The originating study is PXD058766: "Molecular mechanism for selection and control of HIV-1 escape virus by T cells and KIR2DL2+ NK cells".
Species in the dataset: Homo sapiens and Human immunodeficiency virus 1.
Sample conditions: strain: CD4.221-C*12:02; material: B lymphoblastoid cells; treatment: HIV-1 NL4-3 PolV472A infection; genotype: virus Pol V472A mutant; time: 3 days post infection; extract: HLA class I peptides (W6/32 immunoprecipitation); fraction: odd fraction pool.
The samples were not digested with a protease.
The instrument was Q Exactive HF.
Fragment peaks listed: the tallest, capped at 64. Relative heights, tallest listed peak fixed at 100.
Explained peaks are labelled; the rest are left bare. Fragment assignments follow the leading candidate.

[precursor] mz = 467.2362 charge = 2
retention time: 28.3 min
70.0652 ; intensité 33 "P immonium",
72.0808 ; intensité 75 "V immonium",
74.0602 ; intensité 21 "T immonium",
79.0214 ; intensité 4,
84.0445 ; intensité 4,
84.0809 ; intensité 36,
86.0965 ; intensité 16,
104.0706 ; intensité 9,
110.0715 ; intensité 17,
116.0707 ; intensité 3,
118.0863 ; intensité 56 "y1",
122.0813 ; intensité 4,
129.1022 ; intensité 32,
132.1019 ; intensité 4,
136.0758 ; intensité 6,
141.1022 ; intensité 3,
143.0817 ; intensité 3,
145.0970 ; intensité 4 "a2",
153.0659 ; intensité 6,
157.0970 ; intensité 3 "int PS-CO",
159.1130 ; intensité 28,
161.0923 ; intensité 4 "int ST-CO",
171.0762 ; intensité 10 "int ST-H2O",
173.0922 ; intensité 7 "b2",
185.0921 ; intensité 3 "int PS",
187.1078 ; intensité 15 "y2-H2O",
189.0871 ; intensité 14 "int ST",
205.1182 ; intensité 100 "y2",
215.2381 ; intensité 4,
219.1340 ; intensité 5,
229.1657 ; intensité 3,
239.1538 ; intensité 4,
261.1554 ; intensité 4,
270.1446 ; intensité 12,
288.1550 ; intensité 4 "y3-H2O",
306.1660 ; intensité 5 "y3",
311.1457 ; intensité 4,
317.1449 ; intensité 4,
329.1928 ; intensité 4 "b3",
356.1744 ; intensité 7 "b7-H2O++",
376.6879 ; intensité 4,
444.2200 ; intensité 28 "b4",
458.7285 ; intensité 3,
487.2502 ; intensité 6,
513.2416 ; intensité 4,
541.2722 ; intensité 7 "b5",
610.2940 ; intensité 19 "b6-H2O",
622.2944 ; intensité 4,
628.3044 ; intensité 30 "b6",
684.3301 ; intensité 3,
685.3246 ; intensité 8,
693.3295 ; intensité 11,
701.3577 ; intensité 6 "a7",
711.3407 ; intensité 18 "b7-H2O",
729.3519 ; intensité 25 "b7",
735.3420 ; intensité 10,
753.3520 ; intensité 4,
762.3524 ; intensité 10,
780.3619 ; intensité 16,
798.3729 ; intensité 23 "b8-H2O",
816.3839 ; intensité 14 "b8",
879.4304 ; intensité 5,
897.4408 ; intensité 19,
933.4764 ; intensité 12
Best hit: ATRDPSTSV (0.99)
Mods: none
Precursor error: +1.6 ppm
Precursor neutral mass: 932.458 Da